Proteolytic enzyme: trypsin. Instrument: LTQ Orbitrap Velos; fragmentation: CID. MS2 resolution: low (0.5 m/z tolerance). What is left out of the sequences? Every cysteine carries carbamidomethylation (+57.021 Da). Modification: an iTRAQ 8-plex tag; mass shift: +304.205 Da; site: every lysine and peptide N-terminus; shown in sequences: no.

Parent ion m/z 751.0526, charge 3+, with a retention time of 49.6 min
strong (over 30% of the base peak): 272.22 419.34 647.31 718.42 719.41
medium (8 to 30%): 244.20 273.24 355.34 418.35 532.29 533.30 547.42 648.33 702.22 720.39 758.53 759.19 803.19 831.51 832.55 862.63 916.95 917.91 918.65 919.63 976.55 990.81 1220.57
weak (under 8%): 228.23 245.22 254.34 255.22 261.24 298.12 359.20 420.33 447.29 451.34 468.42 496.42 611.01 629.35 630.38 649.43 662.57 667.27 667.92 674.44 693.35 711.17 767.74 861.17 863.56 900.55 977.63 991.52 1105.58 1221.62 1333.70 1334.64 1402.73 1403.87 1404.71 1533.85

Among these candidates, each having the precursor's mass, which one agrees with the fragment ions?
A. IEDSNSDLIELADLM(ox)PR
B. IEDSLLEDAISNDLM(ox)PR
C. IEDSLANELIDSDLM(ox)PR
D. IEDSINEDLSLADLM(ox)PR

Option D. Matched b and y ions: 13 for A, 10 for B, 10 for C and 18 for D.

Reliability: secure, 99%
Marked peaks: [(272.22, "y2"), (419.34, "y3"), (532.29, "y4"), (647.31, "y5"), (718.42, "y6"), (831.51, "y7"), (918.65, "y8"), (418.35, "b1"), (547.42, "b2"), (862.63, "b5"), (976.55, "b6"), (1105.58, "b7"), (1220.57, "b8"), (611.01, "b8^2"), (1333.70, "b9"), (1533.85, "b11"), (803.19, "b12^2"), (916.95, "b14^2"), (990.81, "b15^2"), (630.38, "y5-17"), (900.55, "y8-18"), (1402.73, "b10-18"), (758.53, "b11-18^2"), (420.33, "y3+i"), (533.30, "y4+i"), (648.33, "y5+i"), (719.41, "y6+i"), (832.55, "y7+i"), (863.56, "b5+i"), (919.63, "y8+i"), (977.63, "b6+i"), (1221.62, "b8+i"), (1334.64, "b9+i"), (1403.87, "b10-18+i")]